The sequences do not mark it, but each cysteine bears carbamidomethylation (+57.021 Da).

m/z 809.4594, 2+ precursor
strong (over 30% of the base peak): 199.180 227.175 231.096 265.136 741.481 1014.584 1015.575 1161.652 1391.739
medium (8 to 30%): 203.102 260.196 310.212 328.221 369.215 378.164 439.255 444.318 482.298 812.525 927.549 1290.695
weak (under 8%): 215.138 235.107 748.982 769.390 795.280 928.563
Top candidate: IITEFSDAPTVAILK
Confidence in the match: high, 99%
Chemical formula: C75H124N16O23; Mass error: +1.1 ppm; Intensity explained: 86%; Order not shown by the fragments: P9-V11, A12-I13, L14-K15
Peak assignments: 199.180 a2; 203.102 internal TE-CO; 215.138 internal IT; 227.175 b2; 231.096 internal TE; 235.107 internal FS; 260.196 y2; 310.212 b3-H2O; 328.221 b3; 369.215 internal APTV; 378.164 internal TEF; 439.255 b4-H2O; 444.318 y4; 482.298 internal PTVAI; 741.481 y7; 812.525 y8; 927.549 y9; 1014.584 y10; 1161.652 y11; 1290.695 y12; 1391.739 y13

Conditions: Recorded for this sample: organism: Trichodesmium; material: colonies of mixed morphology; setting: open ocean surface, subtropical Atlantic; extract: SDS protein extract, tryptic digest. Proteins were subjected to digestion with trypsin. MS instrument: Q Exactive HF.